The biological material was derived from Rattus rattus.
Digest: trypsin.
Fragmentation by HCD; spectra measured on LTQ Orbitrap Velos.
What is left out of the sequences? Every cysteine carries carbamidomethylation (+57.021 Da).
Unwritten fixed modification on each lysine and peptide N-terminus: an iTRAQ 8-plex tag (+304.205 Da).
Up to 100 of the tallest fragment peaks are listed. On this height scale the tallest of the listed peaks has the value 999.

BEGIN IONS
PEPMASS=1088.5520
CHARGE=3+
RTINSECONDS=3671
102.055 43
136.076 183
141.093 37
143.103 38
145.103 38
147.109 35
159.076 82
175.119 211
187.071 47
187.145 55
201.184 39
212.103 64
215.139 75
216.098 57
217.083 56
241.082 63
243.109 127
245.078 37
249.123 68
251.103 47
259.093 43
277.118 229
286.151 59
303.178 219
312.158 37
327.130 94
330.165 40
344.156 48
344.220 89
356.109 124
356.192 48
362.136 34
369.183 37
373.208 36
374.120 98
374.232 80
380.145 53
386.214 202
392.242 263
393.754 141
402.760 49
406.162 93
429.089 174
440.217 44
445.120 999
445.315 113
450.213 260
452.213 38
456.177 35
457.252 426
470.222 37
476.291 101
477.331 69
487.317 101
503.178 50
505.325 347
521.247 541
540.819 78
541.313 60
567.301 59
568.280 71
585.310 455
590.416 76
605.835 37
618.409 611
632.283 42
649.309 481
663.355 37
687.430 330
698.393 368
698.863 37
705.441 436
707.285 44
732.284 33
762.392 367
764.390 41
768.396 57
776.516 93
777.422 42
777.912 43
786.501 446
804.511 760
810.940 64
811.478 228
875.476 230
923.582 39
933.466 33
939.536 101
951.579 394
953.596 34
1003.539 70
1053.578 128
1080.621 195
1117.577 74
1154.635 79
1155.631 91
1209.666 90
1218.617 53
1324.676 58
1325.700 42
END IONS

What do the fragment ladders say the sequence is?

Converting the precursor at m/z 1088.5520 (3+) to neutral mass gives 3262.634 Da.

Starting from water plus a proton (19.018), the y series reads from the C-terminus:
y1 175.119: +156.101 = R
y2 303.178: +128.059 = Q
y3 450.213: +147.035 = M(+15.99)
y4 521.247: +71.034 = A
y5 649.309: +128.062 = Q
y6 762.392: +113.083 = L/I
y7 875.476: +113.084 = L/I
y8 1003.539: +128.063 = Q
y9 1117.577: +114.038 = N
y10 1218.617: +101.040 = T
Taking the last y ion from MH+ leaves 2045.02 = a gap of unknown composition

For the b series, read from the N-terminus and start from a proton (1.007):
b1 392.242: +391.235 = S with the terminal +304.21
b2 505.325: +113.083 = L/I
b3 618.409: +113.084 = L/I
b4 705.441: +87.032 = S
b5 804.511: +99.070 = V
b6 951.579: +147.068 = F
b7 1080.621: +129.042 = E
b8 1209.666: +129.045 = E
b9 1324.676: +115.010 = D

The complement of y 1218.617 lies 721.36 from b 1324.676: a gap of unknown composition

What the steps support is SLLSVFEED{721.36}TNQLLQAM(ox)QR; they leave the rest open. L stands for leucine or isoleucine, which have the same mass.

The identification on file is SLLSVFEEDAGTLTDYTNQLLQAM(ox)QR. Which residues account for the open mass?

721.36 Da is AGTLTDY, whose residues add up to 721.328.
Its calculated mass is 3262.633 Da, and the precursor gives 3262.634.

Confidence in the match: 99%
Assignments: imm(E) 102.055, imm(Y) 136.076, int(GT) 159.076, y1 175.119, int(DA) 187.071, int(TL-CO) 187.145, int(TL) 215.139, int(TN) 216.098, int(TD) 217.083, int(EE-H2O) 241.082, int(NQ) 243.109, int(ED) 245.078, int(FE-CO) 249.123, int(EE) 259.093, int(FE) 277.118, y2-NH3 286.151, y2 303.178, int(LTD-H2O) 312.158, int(LTD) 330.165, int(TNQ) 344.156, int(EED-H2O) 356.109, int(NQL) 356.192, int(TDY-H2O) 362.136, int(GTLT) 373.208, int(EED) 374.120, int(TDY) 380.145, y3-CH4SO 386.214, b1 392.242, int(FEE) 406.162, y3 450.213, y4-CH4SO 457.252, a2 477.331, b2-H2O 487.317, b2 505.325, y4 521.247, y5-CH4SO 585.310, a3 590.416, b3 618.409, y5-NH3 632.283, y5 649.309, b4-H2O 687.430, y6-CH4SO 698.393, b4 705.441, y6 762.392, a5 776.516, b5-H2O 786.501, b5 804.511, y7-CH4SO 811.478, y7 875.476, a6 923.582, y8-CH4SO 939.536, b6 951.579, y8 1003.539, y9-CH4SO 1053.578, b7 1080.621, y9 1117.577, y10-CH4SO 1154.635, y10-CH4SO isotope 1155.631, b8 1209.666, y10 1218.617, b9 1324.676, b9 isotope 1325.700